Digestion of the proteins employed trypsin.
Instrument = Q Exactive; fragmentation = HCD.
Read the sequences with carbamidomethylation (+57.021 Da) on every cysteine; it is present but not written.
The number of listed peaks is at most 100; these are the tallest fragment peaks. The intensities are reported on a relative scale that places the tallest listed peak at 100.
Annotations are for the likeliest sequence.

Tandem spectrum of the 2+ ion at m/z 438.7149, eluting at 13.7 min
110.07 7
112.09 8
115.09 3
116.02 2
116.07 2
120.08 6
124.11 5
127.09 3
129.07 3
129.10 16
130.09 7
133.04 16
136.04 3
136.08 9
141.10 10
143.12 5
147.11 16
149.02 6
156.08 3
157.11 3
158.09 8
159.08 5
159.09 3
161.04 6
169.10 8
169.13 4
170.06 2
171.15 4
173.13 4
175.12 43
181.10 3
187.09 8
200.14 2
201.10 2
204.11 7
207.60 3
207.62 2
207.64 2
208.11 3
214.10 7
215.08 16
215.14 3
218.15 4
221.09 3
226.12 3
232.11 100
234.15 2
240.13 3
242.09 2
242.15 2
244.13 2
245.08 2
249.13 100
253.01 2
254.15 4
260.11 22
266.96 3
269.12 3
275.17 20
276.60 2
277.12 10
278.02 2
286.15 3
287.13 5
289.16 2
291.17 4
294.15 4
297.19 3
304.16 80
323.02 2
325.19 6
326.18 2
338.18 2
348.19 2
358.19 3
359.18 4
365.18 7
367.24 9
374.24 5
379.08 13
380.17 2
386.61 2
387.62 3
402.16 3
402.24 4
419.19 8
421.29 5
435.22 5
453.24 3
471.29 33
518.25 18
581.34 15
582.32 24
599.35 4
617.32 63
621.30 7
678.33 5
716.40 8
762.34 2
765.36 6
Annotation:
mz,ion
112.09,immonium R-NH3
133.04,a1
157.11,y1-H2O
158.09,y1-NH3
175.12,y1
232.11,a2
242.09,b2-H2O
245.08,int(DE)
260.11,b2
286.15,y2-H2O
287.13,y2-NH3
304.16,y2
359.18,b3
402.16,y3-NH3
419.19,y3
518.25,y4
617.32,y5
716.40,y6
Assignment: CVVVDER (confidence 0.99)
PTMs: only the fixed ones
Calculated mass: 875.4171 Da
Precursor error: -2.1 ppm
Intensity explained: 42%
Measured neutral mass: 875.415 Da